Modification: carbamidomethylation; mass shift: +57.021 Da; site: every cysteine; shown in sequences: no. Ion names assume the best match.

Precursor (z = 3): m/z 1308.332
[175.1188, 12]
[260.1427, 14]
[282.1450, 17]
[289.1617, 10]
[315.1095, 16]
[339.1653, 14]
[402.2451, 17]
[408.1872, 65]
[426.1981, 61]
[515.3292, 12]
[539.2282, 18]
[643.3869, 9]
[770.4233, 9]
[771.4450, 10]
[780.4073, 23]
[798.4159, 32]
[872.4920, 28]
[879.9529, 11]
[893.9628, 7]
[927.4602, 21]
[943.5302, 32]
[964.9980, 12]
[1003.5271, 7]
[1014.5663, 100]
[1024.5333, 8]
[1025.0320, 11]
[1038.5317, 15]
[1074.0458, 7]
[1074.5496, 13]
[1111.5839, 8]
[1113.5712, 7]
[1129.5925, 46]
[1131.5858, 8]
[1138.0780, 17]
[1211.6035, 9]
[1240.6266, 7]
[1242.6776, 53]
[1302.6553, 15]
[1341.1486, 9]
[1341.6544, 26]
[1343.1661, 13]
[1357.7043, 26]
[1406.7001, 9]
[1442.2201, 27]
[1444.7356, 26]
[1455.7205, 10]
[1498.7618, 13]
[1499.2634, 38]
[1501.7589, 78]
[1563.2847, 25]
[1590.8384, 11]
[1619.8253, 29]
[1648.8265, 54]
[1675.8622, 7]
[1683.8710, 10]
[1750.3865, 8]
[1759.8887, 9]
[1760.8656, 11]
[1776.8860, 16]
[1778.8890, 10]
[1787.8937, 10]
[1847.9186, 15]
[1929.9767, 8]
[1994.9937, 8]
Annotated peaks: 175.1188 -> y1, 289.1617 -> y2, 402.2451 -> y3, 515.3292 -> y4, 643.3869 -> y5, 771.4450 -> y6, 872.4920 -> y7, 943.5302 -> y8, 1014.5663 -> y9, 1129.5925 -> y10, 1242.6776 -> y11, 1357.7043 -> y12, 1444.7356 -> y13, 1501.7589 -> y14, 1648.8265 -> y15, 1776.8860 -> y16, 1847.9186 -> y17, 1994.9937 -> y18, 1406.7001 -> y25^2+, 1442.2201 -> y26^2+, 1498.7618 -> y27^2+, 1563.2847 -> y28^2+, 1619.8253 -> y29^2+, 1683.8710 -> y30^2+, 282.1450 -> b3, 339.1653 -> b4, 426.1981 -> b5, 798.4159 -> b8, 927.4602 -> b9, 1111.5839 -> b11, 893.9628 -> b16^2+, 964.9980 -> b18^2+, 1038.5317 -> b19^2+, 1074.0458 -> b20^2+, 1138.0780 -> b21^2+, 1211.6035 -> b22^2+, 1341.1486 -> b25^2+, 408.1872 -> b5-H2O, 539.2282 -> b6-H2O, 780.4073 -> b8-H2O, 770.4233 -> a8, 1302.6553 -> precursor-NH3^3+, 260.1427 -> int(MK), 1074.5496 -> b20^2+ isotope, 1341.6544 -> b25^2+ isotope, 1499.2634 -> y27^2+ isotope
What it could be:
1) (pyro)-QVAGSMKLELAQYREVAAFAQFGSDLDAATQQLLNR (firm)
Modified residues: cyclisation to pyroglutamate on the N-terminus
Molecular formula: C172H272N48O55S
Neutral mass: 3921.974 Da
Order not fixed by the main ion series: Q1-A3, Q12-V16

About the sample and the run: Species sampled: Drosophila melanogaster. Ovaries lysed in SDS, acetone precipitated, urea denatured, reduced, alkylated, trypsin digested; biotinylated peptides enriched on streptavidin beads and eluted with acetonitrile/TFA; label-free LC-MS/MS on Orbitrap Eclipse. Conditions of this sample: material: ovary; extract: streptavidin-enriched biotinylated peptides. Proteins were digested with trypsin. The instrument in this experiment was Orbitrap Eclipse; ions were fragmented by HCD.